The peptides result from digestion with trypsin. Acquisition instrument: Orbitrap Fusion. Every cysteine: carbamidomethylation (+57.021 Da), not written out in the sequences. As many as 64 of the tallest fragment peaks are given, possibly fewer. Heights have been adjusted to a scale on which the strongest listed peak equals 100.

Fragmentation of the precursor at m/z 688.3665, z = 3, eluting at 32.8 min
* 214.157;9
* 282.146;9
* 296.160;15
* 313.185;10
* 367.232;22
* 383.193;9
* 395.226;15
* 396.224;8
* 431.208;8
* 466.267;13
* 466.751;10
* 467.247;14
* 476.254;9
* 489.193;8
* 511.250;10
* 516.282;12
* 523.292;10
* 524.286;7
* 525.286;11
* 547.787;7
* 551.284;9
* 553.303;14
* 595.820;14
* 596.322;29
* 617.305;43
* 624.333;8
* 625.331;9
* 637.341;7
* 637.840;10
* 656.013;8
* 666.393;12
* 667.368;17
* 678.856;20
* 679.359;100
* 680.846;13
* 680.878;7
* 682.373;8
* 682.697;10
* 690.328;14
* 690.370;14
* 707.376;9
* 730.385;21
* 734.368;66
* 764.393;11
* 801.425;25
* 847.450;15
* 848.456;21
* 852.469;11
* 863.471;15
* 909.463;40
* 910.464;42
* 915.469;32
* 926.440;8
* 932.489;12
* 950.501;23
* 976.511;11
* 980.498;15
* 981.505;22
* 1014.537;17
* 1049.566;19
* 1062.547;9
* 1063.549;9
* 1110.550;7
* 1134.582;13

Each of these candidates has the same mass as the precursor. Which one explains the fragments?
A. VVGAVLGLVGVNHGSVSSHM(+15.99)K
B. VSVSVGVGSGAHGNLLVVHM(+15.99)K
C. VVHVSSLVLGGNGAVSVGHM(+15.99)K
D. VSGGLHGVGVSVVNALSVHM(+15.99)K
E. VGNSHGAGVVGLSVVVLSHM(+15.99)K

D, peptide VSGGLHGVGVSVVNALSVHM(+15.99)K.

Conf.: 90%
Assignments: y5 = 617.305, y8 = 915.469, y7 = 801.425, b11 = 950.501, y6 = 730.385, y13++ = 678.856, b12 = 1049.566, b15++ = 667.368, y9 = 1014.537, b10 = 863.471, y5-CH4SO = 553.303, b12-H2O++ = 516.282, y6-CH4SO = 666.393, b11-H2O = 932.489, b12++ = 525.286, b9 = 764.393, p-NH3+++ = 682.697, internal VVN = 313.185, b11-H2O++ = 466.751, a6 = 523.292, b8 = 707.376, b6 = 551.284, b5-H2O = 396.224, y3 = 431.208, p-H2O+++ = 682.373